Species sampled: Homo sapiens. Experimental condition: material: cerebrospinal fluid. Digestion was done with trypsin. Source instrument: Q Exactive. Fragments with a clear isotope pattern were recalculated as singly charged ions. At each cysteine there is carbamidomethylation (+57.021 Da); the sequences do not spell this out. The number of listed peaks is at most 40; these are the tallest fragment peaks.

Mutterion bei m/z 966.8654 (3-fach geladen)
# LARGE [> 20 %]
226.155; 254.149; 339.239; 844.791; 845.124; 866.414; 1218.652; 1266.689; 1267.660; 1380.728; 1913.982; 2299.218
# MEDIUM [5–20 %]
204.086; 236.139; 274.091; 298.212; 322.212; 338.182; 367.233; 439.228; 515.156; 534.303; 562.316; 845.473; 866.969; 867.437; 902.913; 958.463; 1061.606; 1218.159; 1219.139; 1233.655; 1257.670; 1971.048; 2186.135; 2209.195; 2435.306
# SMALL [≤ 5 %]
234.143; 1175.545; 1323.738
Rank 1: GPVLPPESFVVLHRPNQDQILTNLSK
Chance of being right: 90%
Other possibilities: nothing close
Chemical formula: C131H212N36O38
Matched intensity: 47%
Interpreted peaks: a3 at 226.155; y2 at 234.143; b3-18 at 236.139; b3 at 254.149; a4 at 339.239; b4 at 367.233; y5 at 562.316; y18^2+ at 1061.606; y21^2+ at 1218.159; y21^2+ isotope at 1218.652; y22-18^2+ at 1257.670; y22^2+ at 1266.689; b23-18^2+ at 1267.660; y19 at 2209.195; y21 at 2435.306